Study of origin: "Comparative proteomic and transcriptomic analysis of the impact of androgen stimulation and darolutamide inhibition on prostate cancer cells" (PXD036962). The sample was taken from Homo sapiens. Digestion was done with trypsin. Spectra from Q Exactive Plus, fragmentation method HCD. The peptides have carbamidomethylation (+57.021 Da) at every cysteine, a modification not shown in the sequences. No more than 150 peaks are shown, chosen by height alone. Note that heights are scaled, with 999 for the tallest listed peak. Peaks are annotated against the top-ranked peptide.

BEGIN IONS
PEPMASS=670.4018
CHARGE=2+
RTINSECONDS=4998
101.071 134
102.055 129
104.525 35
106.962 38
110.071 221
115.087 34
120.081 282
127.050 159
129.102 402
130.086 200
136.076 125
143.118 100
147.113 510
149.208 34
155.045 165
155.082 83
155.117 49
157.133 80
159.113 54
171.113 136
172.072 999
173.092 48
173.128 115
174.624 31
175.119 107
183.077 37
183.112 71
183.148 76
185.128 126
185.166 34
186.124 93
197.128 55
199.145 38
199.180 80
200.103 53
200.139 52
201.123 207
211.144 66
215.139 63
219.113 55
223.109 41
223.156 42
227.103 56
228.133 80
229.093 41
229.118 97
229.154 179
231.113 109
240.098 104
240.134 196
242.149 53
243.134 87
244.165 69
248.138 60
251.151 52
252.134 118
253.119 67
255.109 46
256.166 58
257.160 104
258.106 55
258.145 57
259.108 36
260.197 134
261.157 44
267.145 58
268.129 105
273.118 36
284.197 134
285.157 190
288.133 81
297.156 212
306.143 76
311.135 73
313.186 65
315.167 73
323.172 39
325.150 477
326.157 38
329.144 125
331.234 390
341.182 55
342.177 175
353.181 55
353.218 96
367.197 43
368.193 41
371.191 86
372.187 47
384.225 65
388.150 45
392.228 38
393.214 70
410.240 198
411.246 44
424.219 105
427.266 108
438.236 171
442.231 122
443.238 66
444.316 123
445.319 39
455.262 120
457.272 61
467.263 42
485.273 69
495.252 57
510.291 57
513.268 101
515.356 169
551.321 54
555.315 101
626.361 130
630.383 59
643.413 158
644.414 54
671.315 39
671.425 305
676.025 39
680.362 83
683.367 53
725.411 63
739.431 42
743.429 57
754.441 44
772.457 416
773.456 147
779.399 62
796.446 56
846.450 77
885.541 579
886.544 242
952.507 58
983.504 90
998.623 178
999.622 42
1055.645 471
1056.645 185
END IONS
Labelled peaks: 147.113 y1, 260.197 y2, 331.234 y3, 444.316 y4, 515.356 y5, 643.413 y6, 772.457 y7, 885.541 y8, 998.623 y9, 1055.645 y10, 172.072 b2, 285.157 b3, 342.177 b4, 455.262 b5, 129.102 y1-H2O, 130.086 y1-NH3, 754.441 y7-H2O, 155.045 b2-NH3, 267.145 b3-H2O, 268.129 b3-NH3, 325.150 b4-NH3, 438.236 b5-NH3, 551.321 b6-NH3, 680.362 b7-NH3, 257.160 a3, 427.266 a5, 143.118 internal LG-CO, 157.133 internal AI-CO, 171.113 internal LG, 185.128 internal AI, 200.103 internal QA, 200.139 internal NL-CO, 215.139 internal LE-CO, 228.133 internal NL, 240.098 internal EQ-H2O, 243.134 internal LE, 256.166 internal AIA, 258.106 internal EQ, 284.197 internal LGL, 311.135 internal EQA-H2O, 313.186 internal QAI, 329.144 internal EQA, 353.181 internal LEQ-H2O, 371.191 internal LEQ, 384.225 internal QAIA, 442.231 internal LEQA, 101.071 imm. Q, 102.055 imm. E, 326.157 b4-NH3 iso1, 443.238 internal LEQA iso1, 445.319 y4 iso1, 644.414 y6 iso1, 773.456 y7 iso1, 886.544 y8 iso1, 999.622 y9 iso1, 1056.645 y10 iso1
Potential peptides:
1) GNLGLLEQAIALK - 99%
Molecular formula: C60H106N16O18
Matched intensity: 59%
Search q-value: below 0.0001
From protein: Myelin transcription factor 1 (MYT1, Q01538)
Location: 376-388
Observed mass: 1338.789 Da